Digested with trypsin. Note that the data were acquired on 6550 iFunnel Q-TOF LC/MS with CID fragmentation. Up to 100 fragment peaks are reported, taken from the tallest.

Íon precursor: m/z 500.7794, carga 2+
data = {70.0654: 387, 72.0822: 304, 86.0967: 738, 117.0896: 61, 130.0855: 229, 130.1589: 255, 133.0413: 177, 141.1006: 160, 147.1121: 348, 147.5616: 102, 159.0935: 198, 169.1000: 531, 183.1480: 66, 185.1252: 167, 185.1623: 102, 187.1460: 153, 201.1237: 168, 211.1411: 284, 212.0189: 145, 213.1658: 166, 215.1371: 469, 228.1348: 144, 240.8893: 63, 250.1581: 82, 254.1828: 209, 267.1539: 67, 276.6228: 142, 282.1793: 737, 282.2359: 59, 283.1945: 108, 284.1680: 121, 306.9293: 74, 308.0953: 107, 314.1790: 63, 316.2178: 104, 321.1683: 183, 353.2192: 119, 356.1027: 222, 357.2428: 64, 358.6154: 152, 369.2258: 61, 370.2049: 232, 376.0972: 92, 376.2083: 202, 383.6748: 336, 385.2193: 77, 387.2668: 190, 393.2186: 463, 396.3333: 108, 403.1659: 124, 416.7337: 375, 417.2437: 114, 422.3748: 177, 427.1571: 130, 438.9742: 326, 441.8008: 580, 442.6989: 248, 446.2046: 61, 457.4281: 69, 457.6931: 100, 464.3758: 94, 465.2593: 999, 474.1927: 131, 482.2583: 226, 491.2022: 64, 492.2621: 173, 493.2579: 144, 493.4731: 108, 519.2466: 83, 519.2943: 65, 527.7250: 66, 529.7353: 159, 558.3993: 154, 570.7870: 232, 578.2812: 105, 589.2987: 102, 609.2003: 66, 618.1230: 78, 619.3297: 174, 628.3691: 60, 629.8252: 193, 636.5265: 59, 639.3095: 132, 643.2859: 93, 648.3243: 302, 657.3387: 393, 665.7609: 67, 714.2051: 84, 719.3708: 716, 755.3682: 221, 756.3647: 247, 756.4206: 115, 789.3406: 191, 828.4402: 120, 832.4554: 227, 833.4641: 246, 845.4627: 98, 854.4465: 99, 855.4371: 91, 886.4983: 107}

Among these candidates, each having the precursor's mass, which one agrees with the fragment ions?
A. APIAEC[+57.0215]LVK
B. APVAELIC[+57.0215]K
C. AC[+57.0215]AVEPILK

A = APIAEC[+57.0215]LVK.

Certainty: 0.99
Peak assignments:
imm(P): 70.0654
imm(V): 72.0822
imm(L/I): 86.0967
y1-NH3: 130.0855
imm(C(cam)): 133.0413
a2: 141.1006
y1: 147.1121
b2: 169.1000
a3: 254.1828
b3: 282.1793
b4: 353.2192
internal-EC[+57.0215]L: 403.1659
y7++: 416.7337
y8++: 465.2593
b5: 482.2583
prec-NH3++: 492.2621
y4: 519.2943
y6: 719.3708
b7: 755.3682
y7: 832.4554
b8: 854.4465